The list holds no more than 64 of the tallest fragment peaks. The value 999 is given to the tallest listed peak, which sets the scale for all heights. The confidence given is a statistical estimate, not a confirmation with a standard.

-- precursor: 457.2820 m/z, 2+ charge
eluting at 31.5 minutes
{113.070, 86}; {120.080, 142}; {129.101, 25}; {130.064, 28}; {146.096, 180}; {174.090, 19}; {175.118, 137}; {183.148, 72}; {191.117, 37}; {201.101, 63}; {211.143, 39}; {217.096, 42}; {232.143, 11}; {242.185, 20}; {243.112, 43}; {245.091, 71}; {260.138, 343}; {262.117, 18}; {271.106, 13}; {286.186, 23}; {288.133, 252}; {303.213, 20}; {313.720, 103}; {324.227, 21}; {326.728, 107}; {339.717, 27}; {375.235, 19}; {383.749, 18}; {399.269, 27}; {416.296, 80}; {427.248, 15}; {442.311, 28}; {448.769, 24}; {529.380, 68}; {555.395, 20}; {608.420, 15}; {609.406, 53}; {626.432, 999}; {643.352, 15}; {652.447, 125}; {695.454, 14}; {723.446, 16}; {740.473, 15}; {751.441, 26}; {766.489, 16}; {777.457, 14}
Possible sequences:
1. [Delta:H(2)C(2)]-FNPILKR | moderate, 80%
Precursor neutral mass: 912.549 Da
Fragment ions: 175.118 [y1], 303.213 [y2], 416.296 [y3], 529.380 [y4], 626.432 [y5], 313.720 [y5²⁺], 740.473 [y6], 174.090 [b1], 288.133 [b2], 286.186 [y2-NH3], 399.269 [y3-NH3], 609.406 [y5-NH3], 723.446 [y6-NH3], 271.106 [b2-NH3], 146.096 [a1], 260.138 [a2], 448.769 [p-NH3²⁺], 183.148 [int PI-CO], 211.143 [int PI], 242.185 [int LK], 324.227 [int PIL], 120.080 [imm F]

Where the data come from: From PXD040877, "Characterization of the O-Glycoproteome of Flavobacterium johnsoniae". Species sampled: Flavobacterium johnsoniae UW101. The protein sample was treated with trypsin for digestion. Tandem mass spectra were obtained on Orbitrap Fusion Lumos.